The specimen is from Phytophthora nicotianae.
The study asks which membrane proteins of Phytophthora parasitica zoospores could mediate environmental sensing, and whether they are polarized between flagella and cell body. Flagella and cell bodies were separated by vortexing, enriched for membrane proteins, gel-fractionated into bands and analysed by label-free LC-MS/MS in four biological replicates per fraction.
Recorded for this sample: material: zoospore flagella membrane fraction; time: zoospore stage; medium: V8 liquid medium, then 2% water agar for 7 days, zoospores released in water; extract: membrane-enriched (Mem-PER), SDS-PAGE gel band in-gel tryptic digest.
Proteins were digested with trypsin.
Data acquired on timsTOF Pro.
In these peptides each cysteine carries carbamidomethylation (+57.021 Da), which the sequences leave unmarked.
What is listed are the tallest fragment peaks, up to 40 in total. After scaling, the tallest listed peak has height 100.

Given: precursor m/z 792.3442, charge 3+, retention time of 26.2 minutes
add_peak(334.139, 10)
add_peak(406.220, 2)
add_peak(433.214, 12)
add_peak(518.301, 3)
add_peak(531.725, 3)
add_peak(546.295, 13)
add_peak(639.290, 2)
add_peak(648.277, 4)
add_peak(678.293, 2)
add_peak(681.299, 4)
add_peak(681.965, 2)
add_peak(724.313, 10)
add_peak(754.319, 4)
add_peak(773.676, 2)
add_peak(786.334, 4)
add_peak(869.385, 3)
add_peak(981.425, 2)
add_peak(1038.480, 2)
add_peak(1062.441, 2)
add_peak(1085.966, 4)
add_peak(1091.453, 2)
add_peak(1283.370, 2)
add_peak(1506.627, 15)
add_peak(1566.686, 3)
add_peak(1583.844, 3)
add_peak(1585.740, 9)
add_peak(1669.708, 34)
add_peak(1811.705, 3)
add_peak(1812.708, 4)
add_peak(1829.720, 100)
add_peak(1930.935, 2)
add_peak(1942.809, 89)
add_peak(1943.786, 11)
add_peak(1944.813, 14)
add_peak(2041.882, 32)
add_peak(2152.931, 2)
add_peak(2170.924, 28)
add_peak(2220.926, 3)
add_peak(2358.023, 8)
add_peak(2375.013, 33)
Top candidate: GFEVICYCANVGQHGEDYEK (0.90)
Mods: only the fixed ones | Calculated monoisotopic mass: 2373.9994 Da | Precursor mass error: +4.8 ppm | Bonds covered: 7 of 19 | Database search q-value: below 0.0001 | Precursor neutral mass: 2374.011 Da
Assigned peaks: b3 at 334.139, b4 at 433.214, a5 at 518.301, y9^2 at 531.725, b5 at 546.295, y17^3 at 681.299, y18^3 at 724.313, p-H2O^3 at 786.334, b7 at 869.385, y9 at 1062.441, y18^2 at 1085.966, y13 at 1506.627, y14 at 1669.708, y15-H2O at 1811.705, y15-NH3 at 1812.708, y15 at 1829.720, y16 at 1942.809, y17 at 2041.882, y18-H2O at 2152.931, y18 at 2170.924, p at 2375.013